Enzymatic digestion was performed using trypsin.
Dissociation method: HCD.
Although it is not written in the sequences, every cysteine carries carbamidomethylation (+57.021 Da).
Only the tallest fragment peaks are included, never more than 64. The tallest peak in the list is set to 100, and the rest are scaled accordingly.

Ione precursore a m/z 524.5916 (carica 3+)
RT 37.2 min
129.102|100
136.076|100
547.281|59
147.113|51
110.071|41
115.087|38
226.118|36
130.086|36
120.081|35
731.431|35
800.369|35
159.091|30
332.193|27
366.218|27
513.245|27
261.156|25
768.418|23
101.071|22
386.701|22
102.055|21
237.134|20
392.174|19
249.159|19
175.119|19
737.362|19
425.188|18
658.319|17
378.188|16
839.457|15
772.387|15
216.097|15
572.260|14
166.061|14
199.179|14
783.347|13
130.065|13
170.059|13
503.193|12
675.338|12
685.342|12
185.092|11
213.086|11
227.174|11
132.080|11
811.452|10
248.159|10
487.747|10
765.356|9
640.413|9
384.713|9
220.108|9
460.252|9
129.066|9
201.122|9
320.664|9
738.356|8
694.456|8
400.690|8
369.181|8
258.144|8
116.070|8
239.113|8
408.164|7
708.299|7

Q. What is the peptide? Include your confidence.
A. WTHFIDPQSQANK
How sure: 99%

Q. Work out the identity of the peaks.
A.
147.113,y(1)
261.156,y(2)
332.193,y(3)
460.252,y(4)
547.281,y(5)
675.338,y(6)
772.387,y(7)
386.701,y(7)^2+
425.188,b(3)
572.260,b(4)
685.342,b(5)
800.369,b(6)
400.690,b(6)^2+
513.245,b(8)^2+
129.102,y(1)-H2O
130.086,y(1)-NH3
658.319,y(6)-NH3
378.188,y(7)-NH3^2+
101.071,imm Q
110.071,imm H
120.081,imm F
159.091,imm W

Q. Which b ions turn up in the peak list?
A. b3, b4, b5, b6 and b8.